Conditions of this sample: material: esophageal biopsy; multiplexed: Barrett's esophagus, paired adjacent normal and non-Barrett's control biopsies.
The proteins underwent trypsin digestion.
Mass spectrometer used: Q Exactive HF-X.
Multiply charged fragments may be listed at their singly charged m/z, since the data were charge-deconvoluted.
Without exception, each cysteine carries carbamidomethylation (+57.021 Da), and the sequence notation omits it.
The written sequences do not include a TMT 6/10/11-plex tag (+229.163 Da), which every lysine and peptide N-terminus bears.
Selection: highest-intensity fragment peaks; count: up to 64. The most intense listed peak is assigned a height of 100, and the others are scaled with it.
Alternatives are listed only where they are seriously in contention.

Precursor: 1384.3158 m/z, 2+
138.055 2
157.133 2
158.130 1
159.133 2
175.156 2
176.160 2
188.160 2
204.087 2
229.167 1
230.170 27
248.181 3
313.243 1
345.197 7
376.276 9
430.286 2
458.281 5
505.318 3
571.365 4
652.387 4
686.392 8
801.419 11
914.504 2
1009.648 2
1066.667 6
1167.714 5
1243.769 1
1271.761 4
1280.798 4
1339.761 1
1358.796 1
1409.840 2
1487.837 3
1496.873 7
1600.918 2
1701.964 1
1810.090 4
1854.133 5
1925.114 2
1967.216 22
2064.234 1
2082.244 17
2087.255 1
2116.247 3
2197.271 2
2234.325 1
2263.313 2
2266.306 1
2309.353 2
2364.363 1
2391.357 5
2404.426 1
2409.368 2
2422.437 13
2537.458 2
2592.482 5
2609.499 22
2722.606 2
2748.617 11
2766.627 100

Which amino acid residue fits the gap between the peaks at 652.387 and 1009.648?
A residue mass of 357.258, that of lysine (K) with a TMT 6/10/11-plex tag, matches the observed gap of 357.261.

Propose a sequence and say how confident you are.
DLLDDLKSELTGKFEK
Confidence: near certain, 99%

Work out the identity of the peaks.
y1: 376.276
y2: 505.318
y3: 652.387
y4: 1009.648
y5: 1066.667
y6: 1167.714
y7: 1280.798
y8: 1409.840
y9: 1496.873
y10: 1854.133
y11: 1967.216
y12: 2082.244
y13: 2197.271
b1: 345.197
b2: 458.281
b3: 571.365
b4: 686.392
b5: 801.419
b6: 914.504
b7: 1271.761
b8: 1358.796
b9: 1487.837
b10: 1600.918
b11: 1701.964
b13: 2116.247
b14: 2263.313
y12-H2O: 2064.234
a2: 430.286
a7: 1243.769
whole tag: 230.170

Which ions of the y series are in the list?
y1, y2, y3, y4, y5, y6, y7, y8, y9, y10, y11, y12 and y13.